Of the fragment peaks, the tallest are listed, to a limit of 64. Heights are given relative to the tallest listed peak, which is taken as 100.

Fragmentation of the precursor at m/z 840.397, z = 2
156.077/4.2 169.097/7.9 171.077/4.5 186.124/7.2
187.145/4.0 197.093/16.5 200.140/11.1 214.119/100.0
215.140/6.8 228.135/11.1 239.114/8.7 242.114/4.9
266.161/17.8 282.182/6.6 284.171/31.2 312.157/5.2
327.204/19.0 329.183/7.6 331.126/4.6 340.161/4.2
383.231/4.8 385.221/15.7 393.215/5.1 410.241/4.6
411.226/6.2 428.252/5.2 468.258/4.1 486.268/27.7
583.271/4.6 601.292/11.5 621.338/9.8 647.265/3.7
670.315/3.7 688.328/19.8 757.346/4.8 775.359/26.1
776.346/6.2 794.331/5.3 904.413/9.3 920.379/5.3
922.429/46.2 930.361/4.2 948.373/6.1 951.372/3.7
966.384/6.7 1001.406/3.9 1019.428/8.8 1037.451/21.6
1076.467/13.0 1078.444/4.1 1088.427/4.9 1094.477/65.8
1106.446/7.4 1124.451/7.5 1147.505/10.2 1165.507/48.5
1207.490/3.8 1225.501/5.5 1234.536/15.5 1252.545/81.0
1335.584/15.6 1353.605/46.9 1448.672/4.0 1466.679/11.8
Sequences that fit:
1. VNLTSAGDFSSDTTHK	99%
Molecular formula: C70H110N20O28; Theoretical neutral mass: 1678.7798 Da; Intensity explained: 84%; Bonds covered: 13 of 15; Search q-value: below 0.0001; Protein: Protein FAM154B (g.17427, A0A1B6FNK7); Precursor neutral mass: 1678.779 Da
Assignments: a2 186.124, int(LT-CO) 187.145, b2-NH3 197.093, int(NL-CO) 200.140, b2 214.119, int(LT) 215.140, int(NL) 228.135, int(TH) 239.114, y2-H2O 266.161, y2 284.171, b3 327.204, int(NLT) 329.183, int(SAGD) 331.126, int(TTH) 340.161, y3 385.221, b4-H2O 410.241, b4-NH3 411.226, b4 428.252, y4-H2O 468.258, y4 486.268, y5 601.292, y6-H2O 670.315, y6 688.328, y7-H2O 757.346, y7 775.359, y8-H2O 904.413, y8 922.429, y9 1037.451, y10-H2O 1076.467, y10 1094.477, y11-H2O 1147.505, y11 1165.507, y12-H2O 1234.536, y12 1252.545, y13-H2O 1335.584, y13 1353.605, y14-H2O 1448.672, y14 1466.679

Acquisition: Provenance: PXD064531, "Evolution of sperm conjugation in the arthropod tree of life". Experimental condition: organism: Cuerna striata; material: spermatostyles (pooled from several males); extract: SDS-PAGE gel slice, in-gel tryptic digest; fraction: gel slice 3. The protease here was trypsin. These spectra were measured on Orbitrap Fusion Lumos.